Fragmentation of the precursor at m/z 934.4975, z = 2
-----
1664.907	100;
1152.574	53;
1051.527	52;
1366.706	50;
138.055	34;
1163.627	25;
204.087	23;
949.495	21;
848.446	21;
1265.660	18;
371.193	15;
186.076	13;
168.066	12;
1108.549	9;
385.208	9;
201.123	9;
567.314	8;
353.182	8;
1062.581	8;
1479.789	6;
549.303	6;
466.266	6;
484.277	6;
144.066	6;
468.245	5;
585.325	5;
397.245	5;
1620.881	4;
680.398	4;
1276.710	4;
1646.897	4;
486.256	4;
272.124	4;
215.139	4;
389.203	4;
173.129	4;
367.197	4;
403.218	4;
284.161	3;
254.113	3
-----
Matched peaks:
1664.907,Y0
138.055,HexNAc fragment
1163.627,y11
204.087,HexNAc
949.495,y9
848.446,y8
371.193,b4-H2O
186.076,HexNAc-H2O
168.066,HexNAc-2H2O
201.123,b2
1062.581,y10
484.277,b5-H2O
144.066,HexNAc fragment
585.325,b6-H2O
1276.710,y12
486.256,PVTTS internal
215.139,TI internal
389.203,b4
173.129,a2
403.218,TSTI internal
Suggested sequence: VTSTITITPVTTSSTR with O-linked sugar of composition HexNAc1 (+203.079 Da); the site is not settled (90%)

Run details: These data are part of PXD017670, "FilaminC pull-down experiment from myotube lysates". Organisms in this study: Homo sapiens and Mus musculus. Digestion: trypsin. The mass spectrometer used for acquisition was Q Exactive. Fragments with a clear isotope pattern were recalculated as singly charged ions.